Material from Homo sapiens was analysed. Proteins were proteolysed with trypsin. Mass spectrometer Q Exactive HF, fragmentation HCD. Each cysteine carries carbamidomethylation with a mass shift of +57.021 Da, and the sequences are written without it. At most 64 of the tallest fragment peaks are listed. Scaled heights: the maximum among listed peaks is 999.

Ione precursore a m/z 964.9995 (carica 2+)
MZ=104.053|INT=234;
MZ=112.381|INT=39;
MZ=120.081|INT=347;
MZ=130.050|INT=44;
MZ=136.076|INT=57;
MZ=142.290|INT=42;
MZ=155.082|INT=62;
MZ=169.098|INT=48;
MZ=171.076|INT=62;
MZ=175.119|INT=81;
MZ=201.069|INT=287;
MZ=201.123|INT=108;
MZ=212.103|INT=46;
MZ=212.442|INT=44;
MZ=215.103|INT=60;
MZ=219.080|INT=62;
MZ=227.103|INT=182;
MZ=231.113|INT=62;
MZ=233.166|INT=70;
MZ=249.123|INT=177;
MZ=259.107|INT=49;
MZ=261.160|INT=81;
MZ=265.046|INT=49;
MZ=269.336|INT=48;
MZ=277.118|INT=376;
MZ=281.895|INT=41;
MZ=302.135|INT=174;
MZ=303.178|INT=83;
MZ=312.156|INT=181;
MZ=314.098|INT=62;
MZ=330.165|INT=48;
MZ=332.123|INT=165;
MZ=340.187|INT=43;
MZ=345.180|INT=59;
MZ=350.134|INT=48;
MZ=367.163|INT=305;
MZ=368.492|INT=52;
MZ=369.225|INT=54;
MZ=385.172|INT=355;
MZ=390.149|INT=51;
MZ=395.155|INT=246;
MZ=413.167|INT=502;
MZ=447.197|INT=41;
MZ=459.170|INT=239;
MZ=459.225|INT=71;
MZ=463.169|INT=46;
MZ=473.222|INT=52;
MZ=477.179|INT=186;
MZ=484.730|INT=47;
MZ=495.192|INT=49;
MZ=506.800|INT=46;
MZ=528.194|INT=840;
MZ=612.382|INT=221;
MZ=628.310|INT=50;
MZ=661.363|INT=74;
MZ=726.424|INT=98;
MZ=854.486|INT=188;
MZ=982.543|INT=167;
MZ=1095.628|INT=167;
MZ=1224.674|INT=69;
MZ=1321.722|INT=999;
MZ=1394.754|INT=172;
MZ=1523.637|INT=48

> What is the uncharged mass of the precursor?
1927.984 Da [(m/z − 1.00728) × 2].

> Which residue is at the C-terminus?
Residue: arginine (R).

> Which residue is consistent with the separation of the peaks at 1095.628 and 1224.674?
It works out to 129.046, which fits glutamate (E) (residue mass 129.043).

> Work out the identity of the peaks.
175.12 → y1 +R
303.18 → y2 +Q
612.38 → y5 +PLV
726.42 → y6 +N
854.49 → y7 +Q
982.54 → y8 +Q
1095.63 → y9 +L
1224.67 → y10 +E
1321.72 → y11 +P
661.36 → y11++
277.12 → b2 +EF
495.19 → b4 +MS
259.11 → b2-H2O
390.15 → b3-H2O
477.18 → b4-H2O
249.12 → a2
340.19 → internal LPE
104.05 → imm M
120.08 → imm F

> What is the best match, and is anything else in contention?
EFMSLPELQQNPLVQR, probability 99%